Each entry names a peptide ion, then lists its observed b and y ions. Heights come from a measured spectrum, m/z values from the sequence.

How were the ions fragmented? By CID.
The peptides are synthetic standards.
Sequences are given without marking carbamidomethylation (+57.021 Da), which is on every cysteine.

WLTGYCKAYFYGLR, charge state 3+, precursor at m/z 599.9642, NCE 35
[
254.648(6) = y4 2+,
300.171(8) = b2,
328.182(2) = y5 2+,
345.224(4) = y3,
401.218(3) = b3,
490.737(2) = b8 2+,
508.288(8) = y4,
509.279(3) = y8 2+,
572.268(5) = b9 2+,
589.295(11) = y9 2+,
645.802(3) = b10 2+,
655.356(10) = y5,
670.826(4) = y10 2+,
699.337(14) = y11 2+,
727.334(2) = b11 2+,
749.861(100) = y12 2+,
806.403(7) = y13 2+,
818.420(3) = y6,
889.457(1) = y7
]

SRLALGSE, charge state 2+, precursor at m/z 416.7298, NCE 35
[
148.060(46) = y1,
235.092(29) = y2,
244.140(11) = b2,
271.176(1) = b5 2+,
292.114(54) = y3,
299.687(3) = b6 2+,
343.203(17) = b7 2+,
357.224(8) = b3,
373.214(3) = y7 2+,
405.198(37) = y4,
428.262(39) = b4,
476.235(4) = y5,
541.346(100) = b5,
589.319(16) = y6,
598.367(37) = b6,
685.399(82) = b7
]

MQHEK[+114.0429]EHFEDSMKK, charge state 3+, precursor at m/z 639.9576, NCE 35
[
260.106(14) = b2,
275.208(2) = y2,
397.165(10) = b3,
442.713(1) = y7 2+,
493.280(21) = y4,
511.242(12) = y8 2+,
517.727(14) = b7 2+,
526.208(10) = b4,
575.763(4) = y9 2+,
591.261(20) = b8 2+,
608.307(11) = y5,
655.783(7) = b9 2+,
696.832(21) = y10 2+,
713.296(35) = b10 2+,
737.350(9) = y6,
756.812(26) = b11 2+,
761.354(30) = y11 2+,
768.346(4) = b5,
822.333(55) = b12 2+,
829.883(100) = y12 2+,
884.418(16) = y7,
886.380(72) = b13 2+,
893.912(1) = y13 2+,
897.388(6) = b6,
1021.477(3) = y8,
1034.447(3) = b7,
1150.520(1) = y9,
1392.658(1) = y10
]

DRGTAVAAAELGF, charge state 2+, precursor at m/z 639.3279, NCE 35
[
223.108(6) = y2,
336.192(11) = y3,
371.696(2) = b8 2+,
407.214(3) = b9 2+,
430.204(2) = b4,
465.234(9) = y4,
471.736(30) = b10 2+,
501.242(4) = b5,
528.278(45) = b11 2+,
536.271(17) = y5,
556.788(100) = b12 2+,
600.310(19) = b6,
607.309(21) = y6,
671.347(13) = b7,
678.346(12) = y7,
742.384(22) = b8,
777.414(4) = y8,
813.421(21) = b9,
848.451(1) = y9,
942.464(37) = b10,
1055.548(13) = b11,
1112.569(5) = b12
]

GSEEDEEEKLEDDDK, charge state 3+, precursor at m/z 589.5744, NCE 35
[
262.140(8) = y2,
274.103(1) = b3,
367.664(1) = y6 2+,
377.167(4) = y3,
403.146(3) = b4,
431.711(6) = y7 2+,
492.194(8) = y4,
496.233(6) = y8 2+,
517.201(2) = b9 2+,
518.173(2) = b5,
560.754(10) = y9 2+,
573.743(6) = b10 2+,
621.236(11) = y5,
625.275(8) = y10 2+,
638.265(5) = b11 2+,
682.789(35) = y11 2+,
695.778(3) = b12 2+,
734.320(3) = y6,
747.310(65) = y12 2+,
753.292(7) = b13 2+,
811.831(100) = y13 2+,
905.301(2) = b8,
1033.396(2) = b9
]

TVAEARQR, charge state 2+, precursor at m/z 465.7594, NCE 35
[
175.119(24) = y1,
201.123(32) = b2,
265.662(100) = y4 2+,
272.160(16) = b3,
303.178(20) = y2,
314.674(1) = b6 2+,
330.183(7) = y5 2+,
365.701(34) = y6 2+,
378.704(7) = b7 2+,
401.203(9) = b4,
415.236(14) = y7 2+,
459.279(38) = y3,
472.240(2) = b5,
530.316(27) = y4,
628.341(20) = b6,
659.358(11) = y5,
730.395(29) = y6,
756.400(26) = b7
]

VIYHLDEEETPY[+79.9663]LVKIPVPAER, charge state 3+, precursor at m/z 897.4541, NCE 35
[
391.232(1) = y7 2+,
455.279(6) = y8 2+,
472.251(18) = y4,
504.814(1) = y9 2+,
513.282(7) = b4,
561.356(1) = y10 2+,
571.320(2) = y5,
626.366(11) = b5,
668.373(100) = y6,
682.871(4) = y11 2+,
731.397(17) = y12 2+,
741.393(8) = b6,
781.457(33) = y7,
781.921(21) = y13 2+,
785.329(8) = b12 2+,
841.871(7) = b13 2+,
846.442(4) = y14 2+,
870.436(18) = b7,
909.552(14) = y8,
910.963(6) = y15 2+,
955.453(3) = b15 2+,
975.485(7) = y16 2+,
999.478(8) = b8,
1008.620(7) = y9,
1011.995(27) = b16 2+,
1032.998(12) = y17 2+,
1060.521(2) = b17 2+,
1089.540(16) = y18 2+,
1110.055(8) = b18 2+,
1121.704(3) = y10,
1128.521(10) = b9,
1158.070(8) = y19 2+,
1158.582(3) = b19 2+,
1194.100(1) = b20 2+,
1229.568(14) = b10,
1239.601(7) = y20 2+,
1258.622(4) = b21 2+,
1461.786(2) = y12,
1569.651(2) = b12,
1682.735(2) = b13,
1781.803(5) = b14
]

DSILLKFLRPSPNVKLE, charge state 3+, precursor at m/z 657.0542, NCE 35
[
261.145(14) = y2,
316.150(11) = b3,
389.239(6) = y3,
429.234(14) = b4,
442.248(1) = y8 2+,
488.308(1) = y4,
520.298(6) = y9 2+,
542.318(7) = b5,
543.837(19) = b9 2+,
576.840(15) = y10 2+,
602.351(93) = y5,
635.880(3) = b11 2+,
650.375(2) = y11 2+,
699.404(5) = y6,
714.422(53) = y12 2+,
741.427(16) = b13 2+,
770.964(50) = y13 2+,
790.962(50) = b14 2+,
817.482(4) = b7,
827.506(46) = y14 2+,
855.009(100) = b15 2+,
883.488(20) = y8,
911.551(18) = b16 2+,
930.566(3) = b8,
1039.589(14) = y9,
1086.667(6) = b9,
1152.674(3) = y10
]

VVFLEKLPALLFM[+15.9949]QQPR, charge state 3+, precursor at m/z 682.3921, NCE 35
[
199.144(2) = b2,
272.172(32) = y2,
338.166(2) = y5 2+,
346.213(4) = b3,
400.230(13) = y3,
411.700(21) = y6 2+,
459.297(4) = b4,
468.242(15) = y7 2+,
499.308(3) = b9 2+,
524.784(7) = y8 2+,
528.289(26) = y4,
555.850(22) = b10 2+,
588.339(6) = b5,
608.829(15) = y10 2+,
612.392(38) = b11 2+,
665.371(9) = y11 2+,
675.324(24) = y5,
685.926(1) = b12 2+,
716.434(4) = b6,
729.419(6) = y12 2+,
759.444(15) = b13 2+,
793.940(11) = y13 2+,
822.393(54) = y6,
823.473(37) = b14 2+,
829.518(18) = b7,
850.482(14) = y14 2+,
887.502(83) = b15 2+,
924.016(100) = y15 2+,
926.571(3) = b8,
935.477(12) = y7,
973.550(2) = y16 2+,
997.608(9) = b9,
1110.692(26) = b10,
1223.776(14) = b11,
1370.845(2) = b12
]